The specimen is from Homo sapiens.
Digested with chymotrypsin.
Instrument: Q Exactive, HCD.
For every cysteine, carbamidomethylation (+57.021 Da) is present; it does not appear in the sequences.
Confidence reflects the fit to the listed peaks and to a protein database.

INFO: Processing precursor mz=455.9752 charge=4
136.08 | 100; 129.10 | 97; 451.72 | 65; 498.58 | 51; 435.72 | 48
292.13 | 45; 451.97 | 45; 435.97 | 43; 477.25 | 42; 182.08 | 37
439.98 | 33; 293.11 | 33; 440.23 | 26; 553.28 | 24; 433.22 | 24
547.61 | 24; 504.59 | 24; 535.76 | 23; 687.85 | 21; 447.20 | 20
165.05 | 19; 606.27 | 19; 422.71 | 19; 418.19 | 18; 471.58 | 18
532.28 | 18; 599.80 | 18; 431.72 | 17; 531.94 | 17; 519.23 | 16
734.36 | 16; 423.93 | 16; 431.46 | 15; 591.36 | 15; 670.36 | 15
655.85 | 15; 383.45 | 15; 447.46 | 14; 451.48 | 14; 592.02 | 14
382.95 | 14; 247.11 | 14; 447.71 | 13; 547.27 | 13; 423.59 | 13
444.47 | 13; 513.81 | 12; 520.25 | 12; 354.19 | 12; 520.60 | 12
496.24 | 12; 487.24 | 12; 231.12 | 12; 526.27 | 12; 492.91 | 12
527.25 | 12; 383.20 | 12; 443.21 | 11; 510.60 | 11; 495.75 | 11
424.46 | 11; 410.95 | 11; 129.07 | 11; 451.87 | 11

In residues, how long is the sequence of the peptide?
14 residues in total.

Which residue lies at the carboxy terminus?
Tyrosine [Y].

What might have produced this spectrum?
- M[+15.9949]RNTSKQQQQKHQY [99%]

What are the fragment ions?
182.08 (y1), 447.20 (y3), 418.19 (b3), 519.23 (b4), 606.27 (b5), 734.36 (b6), 431.72 (b7²⁺), 495.75 (b8²⁺), 687.85 (b11²⁺), 504.59 (b12³⁺), 547.27 (b13³⁺), 292.13 (y2-H2O), 535.76 (y8-NH3²⁺), 599.80 (y9-NH3²⁺), 354.19 (b3-CH4SO), 670.36 (b6-CH4SO), 422.71 (b7-H2O²⁺), 439.98 (parent-CH4SO⁴⁺), 451.72 (parent-NH3⁴⁺), 136.08 (imm Y), 440.23 (parent-CH4SO⁴⁺ M+1), 451.97 (parent-NH3⁴⁺ M+1), 496.24 (b8²⁺ M+1), 547.61 (b13³⁺ M+1)

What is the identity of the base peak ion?
The annotation at m/z 136.08 is imm Y, which stands for the immonium ion of tyrosine.

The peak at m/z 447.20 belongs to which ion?
Peak m/z 447.20 -> y3: the last 3 residues (HQY), charge 1+.

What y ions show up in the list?
y1 and y3.

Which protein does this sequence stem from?
Eukaryotic translation initiation factor 3 subunit H (EIF3H, O15372), residues 264 to 277.